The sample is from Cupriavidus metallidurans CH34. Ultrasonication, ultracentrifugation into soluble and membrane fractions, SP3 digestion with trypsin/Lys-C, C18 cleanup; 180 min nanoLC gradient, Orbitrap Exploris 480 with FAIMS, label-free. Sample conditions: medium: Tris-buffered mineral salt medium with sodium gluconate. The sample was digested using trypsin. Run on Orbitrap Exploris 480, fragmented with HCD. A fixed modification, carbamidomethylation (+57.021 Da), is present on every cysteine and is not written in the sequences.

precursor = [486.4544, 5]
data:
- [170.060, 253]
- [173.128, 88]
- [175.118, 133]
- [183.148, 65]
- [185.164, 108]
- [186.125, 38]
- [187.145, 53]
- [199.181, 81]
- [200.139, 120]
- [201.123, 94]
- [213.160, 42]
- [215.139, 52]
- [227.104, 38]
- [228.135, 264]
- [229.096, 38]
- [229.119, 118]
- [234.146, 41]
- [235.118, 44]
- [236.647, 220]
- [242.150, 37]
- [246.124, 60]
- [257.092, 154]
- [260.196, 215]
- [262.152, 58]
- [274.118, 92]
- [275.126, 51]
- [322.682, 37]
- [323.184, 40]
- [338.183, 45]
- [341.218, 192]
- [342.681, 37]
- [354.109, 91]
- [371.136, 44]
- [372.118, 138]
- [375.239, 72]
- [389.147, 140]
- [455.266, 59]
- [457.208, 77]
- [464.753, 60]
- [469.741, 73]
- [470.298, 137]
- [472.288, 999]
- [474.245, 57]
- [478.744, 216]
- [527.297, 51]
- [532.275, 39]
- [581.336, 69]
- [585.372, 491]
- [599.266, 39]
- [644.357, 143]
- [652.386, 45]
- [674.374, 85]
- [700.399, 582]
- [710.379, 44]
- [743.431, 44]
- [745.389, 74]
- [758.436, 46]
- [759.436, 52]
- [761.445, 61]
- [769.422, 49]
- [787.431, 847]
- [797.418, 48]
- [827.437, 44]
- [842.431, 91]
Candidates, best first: unknown
Measured neutral mass: 2427.236 Da